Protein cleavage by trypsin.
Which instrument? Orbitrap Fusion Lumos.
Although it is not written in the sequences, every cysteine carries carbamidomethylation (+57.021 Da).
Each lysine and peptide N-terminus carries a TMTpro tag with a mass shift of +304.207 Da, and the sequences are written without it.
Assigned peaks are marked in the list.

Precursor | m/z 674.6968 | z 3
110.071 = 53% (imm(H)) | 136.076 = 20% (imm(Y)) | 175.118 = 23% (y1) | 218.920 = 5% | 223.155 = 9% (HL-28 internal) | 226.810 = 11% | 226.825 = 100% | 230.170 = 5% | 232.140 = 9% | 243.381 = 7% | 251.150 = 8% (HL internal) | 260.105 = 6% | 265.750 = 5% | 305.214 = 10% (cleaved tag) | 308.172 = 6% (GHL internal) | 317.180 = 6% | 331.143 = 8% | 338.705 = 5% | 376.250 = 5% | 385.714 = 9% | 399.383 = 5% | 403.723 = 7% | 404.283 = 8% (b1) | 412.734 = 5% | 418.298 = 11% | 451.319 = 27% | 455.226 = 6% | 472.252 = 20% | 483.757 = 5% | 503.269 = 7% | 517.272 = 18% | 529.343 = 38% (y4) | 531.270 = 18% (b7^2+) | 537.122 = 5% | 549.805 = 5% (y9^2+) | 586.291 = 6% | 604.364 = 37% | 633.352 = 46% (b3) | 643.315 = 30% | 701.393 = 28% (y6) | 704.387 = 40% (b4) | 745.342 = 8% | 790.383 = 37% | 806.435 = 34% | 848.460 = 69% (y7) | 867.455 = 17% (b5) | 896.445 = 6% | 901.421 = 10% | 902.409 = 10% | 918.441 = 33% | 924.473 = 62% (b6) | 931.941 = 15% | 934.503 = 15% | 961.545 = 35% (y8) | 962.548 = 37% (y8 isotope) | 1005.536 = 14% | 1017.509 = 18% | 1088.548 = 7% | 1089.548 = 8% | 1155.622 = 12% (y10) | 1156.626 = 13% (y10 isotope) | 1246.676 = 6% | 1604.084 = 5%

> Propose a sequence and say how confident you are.
VNDAYGHLFGDQLLR, 0.99
Probable co-eluting peptide: LGEAMQAVQFGNPAER (3+), giving y4 472.25, y5 586.29, b3 604.36, y6 643.32, y7 790.38, b5 806.44, y8 918.44, b7 1005.54, y9 1017.51, y10 1088.55